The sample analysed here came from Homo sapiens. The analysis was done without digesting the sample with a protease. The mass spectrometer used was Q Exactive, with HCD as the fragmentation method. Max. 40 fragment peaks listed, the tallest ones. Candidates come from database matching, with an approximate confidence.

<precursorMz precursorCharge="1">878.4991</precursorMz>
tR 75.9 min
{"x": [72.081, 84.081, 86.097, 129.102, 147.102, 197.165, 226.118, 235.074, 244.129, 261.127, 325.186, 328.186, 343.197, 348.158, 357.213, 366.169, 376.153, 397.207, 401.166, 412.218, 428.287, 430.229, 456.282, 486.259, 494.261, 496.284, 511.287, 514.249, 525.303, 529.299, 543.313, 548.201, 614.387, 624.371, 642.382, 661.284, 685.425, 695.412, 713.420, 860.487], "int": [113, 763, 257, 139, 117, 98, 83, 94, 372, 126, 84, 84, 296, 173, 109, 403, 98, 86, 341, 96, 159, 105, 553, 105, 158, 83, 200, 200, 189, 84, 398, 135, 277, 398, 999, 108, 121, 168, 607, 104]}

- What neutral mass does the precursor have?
  First m/z − 1.00728, then × 1: 877.492 Da.

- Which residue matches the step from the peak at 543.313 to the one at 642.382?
  Gap of 99.069 observed, consistent with residue mass 99.068 for valine (V).

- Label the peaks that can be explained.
  244.129 → b2
343.197 → b3
456.282 → b4
543.313 → b5
642.382 → b6
713.420 → b7
525.303 → b5-H2O
624.371 → b6-H2O
695.412 → b7-H2O
428.287 → a4
614.387 → a6
685.425 → a7
860.487 → prec-H2O
328.186 → internal DVL
72.081 → imm. V
84.081 → imm. K-NH3
86.097 → imm. L/I

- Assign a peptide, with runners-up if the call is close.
  1. KDVLSVAF (prob. 0.99)

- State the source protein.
  Small ribosomal subunit protein RACK1 (RACK1, P63244), residues 106 to 113.

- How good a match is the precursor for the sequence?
  Theoretical m/z 878.4982; mass error +1.0 ppm.

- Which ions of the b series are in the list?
  b2, b3, b4, b5, b6 and b7.

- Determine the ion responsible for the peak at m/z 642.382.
  The peak at m/z 642.382 is b6: the first 6 residues (KDVLSV), charge 1+.